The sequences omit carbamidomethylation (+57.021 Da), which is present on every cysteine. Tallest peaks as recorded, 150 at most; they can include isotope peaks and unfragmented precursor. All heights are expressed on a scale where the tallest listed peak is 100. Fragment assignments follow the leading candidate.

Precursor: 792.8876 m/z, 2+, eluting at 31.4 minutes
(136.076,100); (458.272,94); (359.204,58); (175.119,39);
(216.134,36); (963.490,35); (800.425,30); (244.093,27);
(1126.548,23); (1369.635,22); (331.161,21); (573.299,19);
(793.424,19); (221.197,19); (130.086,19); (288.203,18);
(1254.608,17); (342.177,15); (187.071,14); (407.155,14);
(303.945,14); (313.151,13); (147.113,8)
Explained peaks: 175.119 [y1], 359.204 [y3], 458.272 [y4], 573.299 [y5], 800.425 [y7], 963.490 [y8], 1126.548 [y9], 1254.608 [y10], 1369.635 [y11], 216.134 [b2], 331.161 [b3], 342.177 [y3-NH3], 313.151 [b3-H2O], 244.093 [int. DQ], 407.155 [int. DQY], 136.076 [Imm-Y]
Call: SKDQYYNIDVPSR (prob. 0.99)
PTMs: none | Elemental formula: C69H105N19O24 | Mass error: +1.7 ppm | Cleavages seen: 9 of 12 | Order not fixed by the main ion series: S1-K2, N7-I8, P11-S12

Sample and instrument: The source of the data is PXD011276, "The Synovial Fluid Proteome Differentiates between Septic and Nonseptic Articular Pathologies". The sample was sourced from Equus caballus. Recorded for this sample: material: synovial fluid; health: osteochondrosis; extract: ProteoMiner low-abundance protein enrichment, on-bead tryptic digest. Digested with trypsin. Spectrometer: Q Exactive.